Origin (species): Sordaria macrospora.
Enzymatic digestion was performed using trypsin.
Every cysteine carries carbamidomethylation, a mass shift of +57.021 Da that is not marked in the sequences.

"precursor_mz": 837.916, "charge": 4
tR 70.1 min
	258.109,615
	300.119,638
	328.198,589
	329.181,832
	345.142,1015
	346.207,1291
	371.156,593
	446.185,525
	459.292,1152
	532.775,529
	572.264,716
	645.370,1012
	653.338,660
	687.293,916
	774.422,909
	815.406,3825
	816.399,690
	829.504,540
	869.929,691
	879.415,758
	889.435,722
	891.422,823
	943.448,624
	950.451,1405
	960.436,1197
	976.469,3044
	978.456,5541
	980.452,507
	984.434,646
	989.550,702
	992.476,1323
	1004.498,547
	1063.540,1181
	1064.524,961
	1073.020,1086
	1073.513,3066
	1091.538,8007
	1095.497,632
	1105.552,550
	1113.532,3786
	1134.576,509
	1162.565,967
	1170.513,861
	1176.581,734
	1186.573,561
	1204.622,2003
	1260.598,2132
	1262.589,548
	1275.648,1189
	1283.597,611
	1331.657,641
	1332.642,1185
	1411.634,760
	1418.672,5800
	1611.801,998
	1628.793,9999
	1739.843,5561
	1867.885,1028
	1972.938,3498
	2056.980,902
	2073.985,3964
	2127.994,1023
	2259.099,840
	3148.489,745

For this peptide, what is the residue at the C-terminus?
K = lysine.

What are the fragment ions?
y3 +QAK 346.21
y4 +L 459.29
y5 +W 645.37
y6 +E 774.42
y7 +D 889.44
y8 +S 976.47
y9 +H 1113.53
y10 +F 1260.60
y11 +A 1331.66
y12 +S 1418.67
y14 +PI 1628.79
y16^2+ +EQ 943.45
y17 +S 1972.94
y18 +T 2073.99
y19^2+ +A 1073.02
y28 3148.49
b6 572.26
b7 +D 687.29
b9 +KY 978.46
b10 +L 1091.54
b11 +I 1204.62
b12 +A 1275.65
y3-H2O 328.20
y3-NH3 329.18
y14-NH3 1611.80
y15-NH3 1739.84
y15-H2O^2+ 869.93
y16-H2O 1867.89
y18-NH3 2056.98
y19-NH3 2127.99
b9-H2O 960.44
b10-H2O 1073.51
a9 950.45
a10 1063.54
int. EQ 258.11
int. SEQ 345.14
int. TSEQ 446.19
int. PISAFH 653.34

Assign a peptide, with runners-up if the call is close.
VTGDQADKYLIATSEQPISAFHSDEWLQAK
Match confidence: 0.99
Next best: none found

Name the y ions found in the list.
y3, y4, y5, y6, y7, y8, y9, y10, y11, y12, y14, y16, y17, y18, y19 and y28.

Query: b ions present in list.
b6, b7, b9, b10, b11 and b12.